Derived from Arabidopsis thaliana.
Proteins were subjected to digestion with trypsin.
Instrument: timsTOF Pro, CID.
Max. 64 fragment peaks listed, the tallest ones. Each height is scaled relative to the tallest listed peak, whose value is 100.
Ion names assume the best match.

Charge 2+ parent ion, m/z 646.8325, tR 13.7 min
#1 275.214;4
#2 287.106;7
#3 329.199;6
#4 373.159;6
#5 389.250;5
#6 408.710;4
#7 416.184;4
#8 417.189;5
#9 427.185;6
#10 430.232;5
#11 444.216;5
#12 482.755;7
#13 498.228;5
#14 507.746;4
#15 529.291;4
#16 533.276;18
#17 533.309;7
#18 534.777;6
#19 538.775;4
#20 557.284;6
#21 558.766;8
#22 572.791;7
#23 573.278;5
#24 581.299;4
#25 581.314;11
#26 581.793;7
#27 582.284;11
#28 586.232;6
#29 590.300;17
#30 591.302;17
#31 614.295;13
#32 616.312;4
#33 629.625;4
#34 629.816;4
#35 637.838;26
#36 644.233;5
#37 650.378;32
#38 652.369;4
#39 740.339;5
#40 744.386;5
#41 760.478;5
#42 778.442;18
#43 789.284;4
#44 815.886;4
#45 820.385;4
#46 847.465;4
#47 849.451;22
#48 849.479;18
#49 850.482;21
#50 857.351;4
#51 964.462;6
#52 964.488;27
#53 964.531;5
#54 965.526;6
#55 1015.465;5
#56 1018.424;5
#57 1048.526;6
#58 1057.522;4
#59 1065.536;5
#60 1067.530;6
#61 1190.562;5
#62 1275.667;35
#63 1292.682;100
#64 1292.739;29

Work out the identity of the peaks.
275.214	y2 +KK
389.250	y3 +N
650.378	y5 +NF
778.442	y6 +Q
849.451	y7 +A
964.488	y8 +D
482.755	y8 2+
1065.536	y9 +T
533.276	y9 2+
590.300	y10 2+ +N
444.216	b4
1048.526	y9-NH3
581.299	y10-H2O 2+
581.793	y10-NH3 2+
427.185	b4-NH3
498.228	b5-NH3
740.339	b7-NH3
637.838	parent-H2O 2+
416.184	int TDAQ

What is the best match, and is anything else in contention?
LNTDAQNFNKK
Estimated confidence: 0.99

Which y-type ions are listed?
y2, y3, y5, y6, y7, y8, y9 and y10.

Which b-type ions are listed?
b4.

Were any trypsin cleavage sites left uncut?
1, located after K10.

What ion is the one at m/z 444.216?
The ion observed at m/z 444.216 is b4. It represents the first 4 residues (LNTD), charge 1+.